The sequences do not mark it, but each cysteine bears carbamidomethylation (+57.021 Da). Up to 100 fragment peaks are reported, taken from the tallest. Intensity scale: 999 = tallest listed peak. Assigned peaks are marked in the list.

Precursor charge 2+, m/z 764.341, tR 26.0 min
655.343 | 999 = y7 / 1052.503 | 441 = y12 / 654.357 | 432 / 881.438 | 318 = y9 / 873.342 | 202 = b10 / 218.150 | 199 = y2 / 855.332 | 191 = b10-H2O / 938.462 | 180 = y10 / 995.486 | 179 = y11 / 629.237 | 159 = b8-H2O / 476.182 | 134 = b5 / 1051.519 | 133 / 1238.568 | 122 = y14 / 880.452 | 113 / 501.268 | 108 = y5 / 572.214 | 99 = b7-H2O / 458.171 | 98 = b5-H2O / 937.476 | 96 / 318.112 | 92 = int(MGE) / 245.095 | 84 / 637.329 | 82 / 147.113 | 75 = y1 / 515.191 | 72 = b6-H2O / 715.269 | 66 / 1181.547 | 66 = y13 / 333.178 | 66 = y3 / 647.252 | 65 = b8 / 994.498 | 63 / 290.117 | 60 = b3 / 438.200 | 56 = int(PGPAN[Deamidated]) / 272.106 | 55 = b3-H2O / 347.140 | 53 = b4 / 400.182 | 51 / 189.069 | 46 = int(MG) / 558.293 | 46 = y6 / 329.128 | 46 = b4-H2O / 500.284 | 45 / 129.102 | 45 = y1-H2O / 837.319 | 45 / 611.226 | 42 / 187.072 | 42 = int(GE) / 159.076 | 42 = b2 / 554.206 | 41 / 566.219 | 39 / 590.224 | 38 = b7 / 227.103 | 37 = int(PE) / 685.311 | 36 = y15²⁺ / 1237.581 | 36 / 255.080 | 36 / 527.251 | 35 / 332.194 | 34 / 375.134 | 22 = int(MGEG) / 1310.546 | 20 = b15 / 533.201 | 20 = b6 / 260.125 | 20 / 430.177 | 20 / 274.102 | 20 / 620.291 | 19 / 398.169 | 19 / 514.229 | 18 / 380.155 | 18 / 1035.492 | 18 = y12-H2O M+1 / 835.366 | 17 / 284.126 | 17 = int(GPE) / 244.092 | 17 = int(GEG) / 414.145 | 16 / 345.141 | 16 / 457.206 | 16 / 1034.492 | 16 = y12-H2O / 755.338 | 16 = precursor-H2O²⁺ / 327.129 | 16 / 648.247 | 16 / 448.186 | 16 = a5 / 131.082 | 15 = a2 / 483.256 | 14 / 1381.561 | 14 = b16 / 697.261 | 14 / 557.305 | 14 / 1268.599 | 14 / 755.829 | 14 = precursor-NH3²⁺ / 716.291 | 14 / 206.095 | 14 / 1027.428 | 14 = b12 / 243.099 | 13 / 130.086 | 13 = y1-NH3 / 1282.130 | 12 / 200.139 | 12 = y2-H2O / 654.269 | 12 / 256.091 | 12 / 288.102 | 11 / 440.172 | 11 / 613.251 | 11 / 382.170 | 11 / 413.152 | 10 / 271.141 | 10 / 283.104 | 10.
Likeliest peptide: SAMGEGGGPEPGPAN[Deamidated]AK [very high]
Modified residues: deamidation on N15 | Elemental formula: C62H98N18O25S | Calculated mass: 1526.6671 Da | Share of listed intensity explained: 71% | Cleavages seen: 13 of 16 | Protein match: Amyloid beta precursor protein binding family B member 1 (APBB1, O00213) | Protein positions: 52-68 | Neutral mass: 1526.667 Da

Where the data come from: Species sampled: Homo sapiens. Digest: trypsin. Method used for fragmentation: HCD.